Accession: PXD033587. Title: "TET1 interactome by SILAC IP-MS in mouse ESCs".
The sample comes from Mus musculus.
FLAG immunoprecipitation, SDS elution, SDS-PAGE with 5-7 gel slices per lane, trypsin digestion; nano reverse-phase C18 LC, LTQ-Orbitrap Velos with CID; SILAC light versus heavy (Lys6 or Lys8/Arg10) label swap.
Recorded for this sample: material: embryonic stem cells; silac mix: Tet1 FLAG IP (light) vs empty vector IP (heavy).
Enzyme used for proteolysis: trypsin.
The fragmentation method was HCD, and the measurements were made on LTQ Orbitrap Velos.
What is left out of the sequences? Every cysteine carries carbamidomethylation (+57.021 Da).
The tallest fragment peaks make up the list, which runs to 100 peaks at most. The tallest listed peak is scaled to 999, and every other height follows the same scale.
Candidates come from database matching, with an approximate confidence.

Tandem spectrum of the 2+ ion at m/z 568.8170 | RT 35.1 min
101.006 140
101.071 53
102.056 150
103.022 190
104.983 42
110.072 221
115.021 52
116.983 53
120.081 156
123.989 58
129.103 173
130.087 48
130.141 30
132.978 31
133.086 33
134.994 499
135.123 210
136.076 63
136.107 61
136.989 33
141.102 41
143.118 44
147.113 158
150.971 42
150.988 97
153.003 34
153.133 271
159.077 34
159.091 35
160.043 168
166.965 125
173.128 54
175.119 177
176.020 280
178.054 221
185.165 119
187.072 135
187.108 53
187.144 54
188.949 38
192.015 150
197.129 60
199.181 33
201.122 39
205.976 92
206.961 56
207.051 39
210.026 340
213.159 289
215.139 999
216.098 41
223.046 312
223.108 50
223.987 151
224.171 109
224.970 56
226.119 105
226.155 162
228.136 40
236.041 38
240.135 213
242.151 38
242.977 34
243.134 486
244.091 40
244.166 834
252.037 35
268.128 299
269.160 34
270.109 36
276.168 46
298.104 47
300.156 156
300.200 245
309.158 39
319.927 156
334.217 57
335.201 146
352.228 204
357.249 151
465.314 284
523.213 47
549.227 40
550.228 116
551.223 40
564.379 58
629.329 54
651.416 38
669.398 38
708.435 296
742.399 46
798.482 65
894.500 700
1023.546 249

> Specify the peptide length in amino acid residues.
Residues: 11.

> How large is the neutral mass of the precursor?
1135.619 Da, calculated as (m/z − 1.00728) × 2.

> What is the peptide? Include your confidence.
IEGEGSVLQAK(+6.02) (very high, 99%)

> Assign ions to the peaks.
215.139 -> a2, 894.500 -> y9, 243.134 -> b2, 708.435 -> y7, 465.314 -> y4, 153.133 -> y1, 1023.546 -> y10, 135.123 -> y1-H2O, 352.228 -> y3, 300.156 -> b3, 102.056 -> imm. E, 335.201 -> y3-NH3, 224.171 -> y2, 136.107 -> y1-NH3, 564.379 -> y5, 334.217 -> y3-H2O, 101.071 -> imm. Q, 244.091 -> int. GEG, 651.416 -> y6

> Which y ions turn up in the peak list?
y1, y2, y3, y4, y5, y6, y7, y9 and y10.

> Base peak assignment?
Peak m/z 215.139 -> a2: the first 2 residues (IE), charge 1+, minus CO.

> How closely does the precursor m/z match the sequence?
Error +1.2 ppm vs. calculated m/z 568.8163.

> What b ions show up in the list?
b2 and b3.